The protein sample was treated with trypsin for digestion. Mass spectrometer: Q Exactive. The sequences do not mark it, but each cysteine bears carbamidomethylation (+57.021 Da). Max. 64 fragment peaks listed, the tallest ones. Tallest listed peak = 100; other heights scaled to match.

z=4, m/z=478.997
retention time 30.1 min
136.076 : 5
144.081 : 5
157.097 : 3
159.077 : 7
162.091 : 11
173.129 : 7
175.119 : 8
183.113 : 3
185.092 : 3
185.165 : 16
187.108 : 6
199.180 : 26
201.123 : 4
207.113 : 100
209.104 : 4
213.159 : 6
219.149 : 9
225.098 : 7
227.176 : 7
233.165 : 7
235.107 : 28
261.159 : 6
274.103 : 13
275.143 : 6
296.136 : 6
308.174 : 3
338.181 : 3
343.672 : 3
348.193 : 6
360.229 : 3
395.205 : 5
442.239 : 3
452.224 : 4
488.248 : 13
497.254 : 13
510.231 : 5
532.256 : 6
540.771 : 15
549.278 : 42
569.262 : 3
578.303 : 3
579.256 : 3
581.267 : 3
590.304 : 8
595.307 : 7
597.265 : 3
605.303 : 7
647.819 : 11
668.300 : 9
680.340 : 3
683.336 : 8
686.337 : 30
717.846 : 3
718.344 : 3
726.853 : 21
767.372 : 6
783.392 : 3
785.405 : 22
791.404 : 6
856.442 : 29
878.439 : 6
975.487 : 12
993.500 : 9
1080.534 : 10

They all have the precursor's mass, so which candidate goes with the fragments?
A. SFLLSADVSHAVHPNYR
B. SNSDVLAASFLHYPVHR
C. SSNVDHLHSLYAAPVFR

Option A, SFLLSADVSHAVHPNYR.

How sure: very strong
Peak annotations:
ion	m/z
a2+	207.113
y4+	549.278
y5+	686.337
y7+	856.442
b2+	235.107
int LL-CO	199.180
y6+	785.405
y13++	726.853
y9++	540.771
y8++	497.254
int SAD	274.103
y11++	647.819
y9+	1080.534
y8+	993.500
y10++	590.304
y12++	683.336
y1+	175.119
int SA	159.077
int LL	227.176
int SH	225.098
int LS-CO	173.129
int FL-CO	233.165
y4-NH3+	532.256
int SHA	296.136
int FL	261.159
b3+	348.193
int VS	187.108
y4++	275.143
int VSHA	395.205
imm Y	136.076
int LS	201.123
y3+	452.224
int HA	209.104
int HAV	308.174
y13-NH3++	718.344
y5++	343.672
y14++	783.392
y13-H2O++	717.846
int LS-H2O	183.113
y2+	338.181
Likely co-fragmented peptide: VLFVPSSVYASHK/3 at m/z 478.60, with b2+ 213.159, b3+ 360.229, y4+ 442.239, y5+ 605.303, y7+ 791.404, y8+ 878.439, y9+ 975.487